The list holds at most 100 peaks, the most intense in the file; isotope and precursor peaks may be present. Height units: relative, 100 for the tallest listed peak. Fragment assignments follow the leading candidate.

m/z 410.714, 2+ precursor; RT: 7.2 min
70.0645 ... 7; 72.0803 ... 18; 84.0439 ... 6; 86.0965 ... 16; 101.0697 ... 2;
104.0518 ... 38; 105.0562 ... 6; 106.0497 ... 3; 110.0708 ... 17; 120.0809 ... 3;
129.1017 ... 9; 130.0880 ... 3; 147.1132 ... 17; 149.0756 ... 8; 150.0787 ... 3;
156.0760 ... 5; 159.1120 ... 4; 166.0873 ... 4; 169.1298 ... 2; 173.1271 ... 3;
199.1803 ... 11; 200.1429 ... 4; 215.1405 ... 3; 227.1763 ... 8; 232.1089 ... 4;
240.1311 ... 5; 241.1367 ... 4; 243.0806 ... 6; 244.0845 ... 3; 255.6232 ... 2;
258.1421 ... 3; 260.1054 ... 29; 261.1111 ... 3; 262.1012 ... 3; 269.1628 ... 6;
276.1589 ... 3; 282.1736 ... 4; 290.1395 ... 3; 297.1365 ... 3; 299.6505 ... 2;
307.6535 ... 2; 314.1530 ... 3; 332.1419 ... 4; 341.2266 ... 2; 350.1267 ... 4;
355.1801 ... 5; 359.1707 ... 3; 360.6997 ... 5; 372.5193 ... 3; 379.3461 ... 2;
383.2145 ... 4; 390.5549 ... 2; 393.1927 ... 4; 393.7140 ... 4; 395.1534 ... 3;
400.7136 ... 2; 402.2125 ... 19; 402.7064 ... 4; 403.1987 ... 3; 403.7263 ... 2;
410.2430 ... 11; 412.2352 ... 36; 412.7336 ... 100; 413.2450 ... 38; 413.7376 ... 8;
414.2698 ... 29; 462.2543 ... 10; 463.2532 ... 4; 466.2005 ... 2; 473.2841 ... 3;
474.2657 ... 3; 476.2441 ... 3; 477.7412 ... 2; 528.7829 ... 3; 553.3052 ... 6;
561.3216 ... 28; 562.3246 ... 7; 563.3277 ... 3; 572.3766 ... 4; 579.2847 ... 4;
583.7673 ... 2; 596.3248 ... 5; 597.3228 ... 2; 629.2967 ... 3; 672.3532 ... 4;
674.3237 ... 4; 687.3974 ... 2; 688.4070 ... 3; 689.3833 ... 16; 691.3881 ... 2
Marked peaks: imm(V) 72.0803 | imm(E-H2O) 84.0439 | imm(Q) 101.0697 | imm(M) 104.0518 | imm(M) 13C 105.0562 | y1-H2O 129.1017 | y1-NH3 130.0880 | y1 147.1132 | a2 232.1089 | b2-NH3 243.0806 | y2-H2O 258.1421 | b2 260.1054 | b2 13C 261.1111 | y2 276.1589 | b3 359.1707 | y4 462.2543 | y4 13C 463.2532 | y5 561.3216 | y5 13C 562.3246 | y5 13C2 563.3277 | y6-NH3 672.3532 | b6 674.3237 | y6 689.3833
Top hit: MQVSVEK, probability 99%
Chemical formula: C34H61N9O12S
Theoretical neutral mass: 819.4160 Da
Bonds covered: 5 of 6
Protein match: Trigger factor (tig, G4T2I7)
Position in protein: 1-7
Taxon: Methylotuvimicrobium alcaliphilum
Precursor neutral mass: 819.413 Da
Order taken from the database: S4-V5

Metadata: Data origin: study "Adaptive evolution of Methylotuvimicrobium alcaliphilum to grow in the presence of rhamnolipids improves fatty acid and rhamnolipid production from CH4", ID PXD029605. The sample under study is from Methylotuvimicrobium alcaliphilum 20Z. The sample: material: cells; medium: Pi medium with methane. The peptides come from proteins digested with trypsin. Mass spectrometer used: 6550 iFunnel Q-TOF LC/MS.